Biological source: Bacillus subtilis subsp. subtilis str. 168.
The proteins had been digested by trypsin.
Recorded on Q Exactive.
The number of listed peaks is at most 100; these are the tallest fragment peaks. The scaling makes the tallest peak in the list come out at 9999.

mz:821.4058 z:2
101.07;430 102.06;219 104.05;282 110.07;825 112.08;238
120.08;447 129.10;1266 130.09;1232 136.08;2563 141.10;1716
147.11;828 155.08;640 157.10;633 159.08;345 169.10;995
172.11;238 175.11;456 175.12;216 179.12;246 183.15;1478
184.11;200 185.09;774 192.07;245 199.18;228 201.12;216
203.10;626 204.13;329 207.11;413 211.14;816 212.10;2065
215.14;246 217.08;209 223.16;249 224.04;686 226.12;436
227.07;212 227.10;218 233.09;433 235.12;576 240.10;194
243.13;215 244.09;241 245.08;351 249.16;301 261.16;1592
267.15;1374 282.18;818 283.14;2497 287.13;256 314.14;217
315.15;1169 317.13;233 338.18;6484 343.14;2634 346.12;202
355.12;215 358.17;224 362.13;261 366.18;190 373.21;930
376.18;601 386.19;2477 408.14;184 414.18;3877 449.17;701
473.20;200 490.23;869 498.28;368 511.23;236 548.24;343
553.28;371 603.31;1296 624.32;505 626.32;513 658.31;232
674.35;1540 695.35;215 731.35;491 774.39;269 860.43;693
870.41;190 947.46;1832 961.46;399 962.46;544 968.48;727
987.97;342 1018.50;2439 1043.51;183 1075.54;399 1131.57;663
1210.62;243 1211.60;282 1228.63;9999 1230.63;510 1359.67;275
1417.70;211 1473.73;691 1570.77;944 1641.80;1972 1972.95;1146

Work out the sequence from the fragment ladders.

Precursor m/z 821.4058, charge 2+, neutral mass 1640.797 Da.

y series, read from the C-terminus, beginning at water plus a proton (19.018):
y1 147.11: +128.09 = K
y2 204.13: +57.02 = G
y3 261.16: +57.03 = G
y4 376.18: +115.02 = D
y5 490.23: +114.05 = N
y6 603.31: +113.08 = L/I
y7 674.35: +71.04 = A
y8 860.43: +186.08 = W
y9 947.46: +87.03 = S
y10 1018.50: +71.04 = A
y11 1131.57: +113.07 = L/I
y12 1228.63: +97.06 = P
y13 1359.67: +131.04 = M
y 1473.73: +114.06 = tentatively N, or G + G
y 1570.77: +97.04 = P
Step from the last y ion to MH+: 71.03 = A

Beginning at a proton (1.007), read the b ions from the N-terminus:
b2 169.10: +168.09 = perhaps A + P (order unknown)
b3 226.12: +57.02 = G
b4 283.14: +57.02 = G
b5 414.18: +131.04 = M
b6 511.23: +97.05 = P
b7 624.32: +113.09 = L/I
b8 695.35: +71.03 = A

Result: APGGMPIASWALNDGGK, 1640.798 Da (calculated). Telling L from I takes more than these masses.

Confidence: confident, 99%
Marked peaks: imm(M) (104.05), y1-H2O (129.10), y1-NH3 (130.09), a2 (141.10), y1 (147.11), internal PG (155.08), internal AS (159.08), b2 (169.10), internal PI-CO (183.15), y2 (204.13), internal PI (211.14), internal PGG (212.10), b3 (226.12), y3 (261.16), internal PIA (282.18), b4 (283.14), internal PGGM (343.14), y4-H2O (358.17), y4 (376.18), a5 (386.19), b5 (414.18), y5-NH3 (473.20), y5 (490.23), b6 (511.23), internal PGGMPI (553.28), y6 (603.31), b7 (624.32), y7 (674.35), b8 (695.35), y8 (860.43), y9 (947.46), y10 (1018.50), y11 (1131.57), y12-H2O (1210.62), y12-NH3 (1211.60), y12 (1228.63), y13 (1359.67), y15 (1473.73), y16 (1570.77), precursor (1641.80)